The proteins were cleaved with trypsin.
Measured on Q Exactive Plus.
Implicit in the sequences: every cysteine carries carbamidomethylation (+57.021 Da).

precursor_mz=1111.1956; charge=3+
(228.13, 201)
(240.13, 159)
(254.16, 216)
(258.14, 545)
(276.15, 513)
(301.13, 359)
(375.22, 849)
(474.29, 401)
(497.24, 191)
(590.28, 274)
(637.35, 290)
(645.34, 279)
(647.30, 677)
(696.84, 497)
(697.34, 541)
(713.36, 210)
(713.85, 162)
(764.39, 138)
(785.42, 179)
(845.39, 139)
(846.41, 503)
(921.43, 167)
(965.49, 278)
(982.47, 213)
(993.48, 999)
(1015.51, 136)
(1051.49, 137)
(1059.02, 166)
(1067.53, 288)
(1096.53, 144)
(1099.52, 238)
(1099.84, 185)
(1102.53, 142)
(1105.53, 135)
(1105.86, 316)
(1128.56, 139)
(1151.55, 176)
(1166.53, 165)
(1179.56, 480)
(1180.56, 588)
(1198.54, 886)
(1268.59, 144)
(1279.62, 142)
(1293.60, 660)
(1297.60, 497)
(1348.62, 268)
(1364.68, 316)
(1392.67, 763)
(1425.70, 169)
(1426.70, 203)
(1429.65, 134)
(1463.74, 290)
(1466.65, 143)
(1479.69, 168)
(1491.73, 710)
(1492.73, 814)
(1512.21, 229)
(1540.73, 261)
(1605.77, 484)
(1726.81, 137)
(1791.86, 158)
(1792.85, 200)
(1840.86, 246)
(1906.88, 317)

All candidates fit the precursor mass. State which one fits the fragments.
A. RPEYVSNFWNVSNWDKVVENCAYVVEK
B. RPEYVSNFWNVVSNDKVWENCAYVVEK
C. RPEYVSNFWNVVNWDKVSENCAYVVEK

RPEYVSNFWNVVNWDKVSENCAYVVEK, labeled C.

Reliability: firm, 99%
Ions assigned: b2 at 254.16 | y2-H2O at 258.14 | y2 at 276.15 | int WN at 301.13 | y3 at 375.22 | y4 at 474.29 | b8(2+) at 497.24 | b9(2+) at 590.28 | y5 at 637.35 | b5 at 645.34 | b10(2+) at 647.30 | b11(2+) at 696.84 | b11(2+) 13C at 697.34 | y12(2+) at 713.36 | b7 at 846.41 | a8 at 965.49 | y8 at 982.47 | b8 at 993.48 | b17-NH3(2+) at 1059.02 | b17(2+) at 1067.53 | b18-NH3(2+) at 1102.53 | precursor-NH3(3+) at 1105.53 | precursor-NH3(3+) 13C at 1105.86 | a9 at 1151.55 | b9 at 1179.56 | b9 13C at 1180.56 | y10 at 1198.54 | b10 at 1293.60 | y11 at 1297.60 | a11 at 1364.68 | b11 at 1392.67 | y12 at 1425.70 | y12 13C at 1426.70 | b23(2+) at 1429.65 | a12 at 1463.74 | b12 at 1491.73 | b12 13C at 1492.73 | y13 at 1540.73 | b13 at 1605.77 | y14 at 1726.81 | b14 at 1791.86 | b14 13C at 1792.85 | y15 at 1840.86 | b15 at 1906.88